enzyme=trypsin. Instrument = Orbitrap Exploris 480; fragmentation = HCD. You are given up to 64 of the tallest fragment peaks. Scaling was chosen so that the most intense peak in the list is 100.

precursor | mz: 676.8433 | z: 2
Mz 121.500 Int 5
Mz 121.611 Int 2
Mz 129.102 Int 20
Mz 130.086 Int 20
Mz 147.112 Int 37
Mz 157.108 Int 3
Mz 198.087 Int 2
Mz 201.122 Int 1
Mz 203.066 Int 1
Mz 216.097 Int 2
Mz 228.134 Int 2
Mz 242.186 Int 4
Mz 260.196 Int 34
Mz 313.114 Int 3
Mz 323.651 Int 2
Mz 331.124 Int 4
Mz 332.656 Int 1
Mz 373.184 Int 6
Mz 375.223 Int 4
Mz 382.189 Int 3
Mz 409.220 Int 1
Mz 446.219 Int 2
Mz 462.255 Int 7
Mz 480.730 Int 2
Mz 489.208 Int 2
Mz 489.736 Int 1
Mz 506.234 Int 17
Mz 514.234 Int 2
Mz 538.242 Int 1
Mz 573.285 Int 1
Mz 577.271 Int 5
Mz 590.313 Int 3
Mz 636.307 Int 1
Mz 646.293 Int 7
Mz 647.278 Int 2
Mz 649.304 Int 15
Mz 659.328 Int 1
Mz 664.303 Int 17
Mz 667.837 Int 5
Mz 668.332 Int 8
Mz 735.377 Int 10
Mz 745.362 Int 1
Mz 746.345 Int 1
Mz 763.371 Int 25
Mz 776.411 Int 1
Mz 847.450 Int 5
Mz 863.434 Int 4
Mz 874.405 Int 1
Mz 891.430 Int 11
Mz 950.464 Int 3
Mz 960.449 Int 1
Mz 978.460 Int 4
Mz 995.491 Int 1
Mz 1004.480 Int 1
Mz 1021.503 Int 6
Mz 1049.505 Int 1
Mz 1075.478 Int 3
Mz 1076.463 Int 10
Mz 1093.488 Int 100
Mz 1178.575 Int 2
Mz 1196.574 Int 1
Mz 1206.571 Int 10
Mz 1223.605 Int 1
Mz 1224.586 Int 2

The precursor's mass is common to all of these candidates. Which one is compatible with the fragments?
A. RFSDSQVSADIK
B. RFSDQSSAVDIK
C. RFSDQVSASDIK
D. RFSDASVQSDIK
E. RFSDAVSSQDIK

Chosen: D (RFSDASVQSDIK).

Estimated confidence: 0.99
Peaks accounted for: 147.112 -> y1 | 260.196 -> y2 | 375.223 -> y3 | 462.255 -> y4 | 590.313 -> y5 | 776.411 -> y7 | 847.450 -> y8 | 1049.505 -> y10 | 1196.574 -> y11 | 506.234 -> b4 | 577.271 -> b5 | 664.303 -> b6 | 332.656 -> b6^2+ | 763.371 -> b7 | 382.189 -> b7^2+ | 891.430 -> b8 | 446.219 -> b8^2+ | 978.460 -> b9 | 489.736 -> b9^2+ | 1093.488 -> b10 | 1206.571 -> b11 | 129.102 -> y1-H2O | 130.086 -> y1-NH3 | 242.186 -> y2-H2O | 573.285 -> y5-NH3 | 1178.575 -> y11-H2O | 489.208 -> b4-NH3 | 646.293 -> b6-H2O | 647.278 -> b6-NH3 | 323.651 -> b6-H2O^2+ | 745.362 -> b7-H2O | 746.345 -> b7-NH3 | 373.184 -> b7-H2O^2+ | 874.405 -> b8-NH3 | 960.449 -> b9-H2O | 480.730 -> b9-H2O^2+ | 1075.478 -> b10-H2O | 1076.463 -> b10-NH3 | 538.242 -> b10-H2O^2+ | 636.307 -> a6 | 735.377 -> a7 | 863.434 -> a8 | 950.464 -> a9 | 667.837 -> prec-H2O^2+ | 668.332 -> prec-NH3^2+ | 198.087 -> internal QS-H2O | 203.066 -> internal SD | 216.097 -> internal QS | 228.134 -> internal VQ | 313.114 -> internal QSD-H2O | 331.124 -> internal QSD